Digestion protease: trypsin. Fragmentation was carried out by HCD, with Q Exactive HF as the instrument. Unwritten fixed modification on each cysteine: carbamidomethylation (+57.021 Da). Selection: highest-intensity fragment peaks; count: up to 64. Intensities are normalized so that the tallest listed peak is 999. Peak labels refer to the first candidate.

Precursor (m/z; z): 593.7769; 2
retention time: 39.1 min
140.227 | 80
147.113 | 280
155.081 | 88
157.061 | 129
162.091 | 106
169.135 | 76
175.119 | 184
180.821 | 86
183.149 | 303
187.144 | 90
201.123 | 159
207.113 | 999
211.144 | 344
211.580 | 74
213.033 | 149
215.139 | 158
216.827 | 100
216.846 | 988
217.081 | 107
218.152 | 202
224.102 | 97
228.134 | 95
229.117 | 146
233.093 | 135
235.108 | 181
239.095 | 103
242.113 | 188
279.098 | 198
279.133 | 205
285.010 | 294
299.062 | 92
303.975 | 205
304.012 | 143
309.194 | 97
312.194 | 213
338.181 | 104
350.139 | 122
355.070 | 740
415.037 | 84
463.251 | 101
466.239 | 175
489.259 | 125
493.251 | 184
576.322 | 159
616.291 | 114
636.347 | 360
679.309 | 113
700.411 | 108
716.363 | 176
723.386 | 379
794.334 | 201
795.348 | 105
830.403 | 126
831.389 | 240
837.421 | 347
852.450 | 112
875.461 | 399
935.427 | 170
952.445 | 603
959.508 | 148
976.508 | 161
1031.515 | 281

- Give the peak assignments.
  y1 +R at 175.119, y2 +Y at 338.181, y3 +Q at 466.239, y5 +GI at 636.347, y6 +S at 723.386, y7 +N at 837.421, y8 +D at 952.445, b2 +SF at 235.108, b3 +D at 350.139, y8-NH3 at 935.427, a2 at 207.113

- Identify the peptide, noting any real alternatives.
  SFDNSGIQYR
Assignment confidence: 99%
Next best: n/a

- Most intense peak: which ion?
  At m/z 207.113: a2, corresponding to the first 2 residues (SF), charge 1+, minus CO.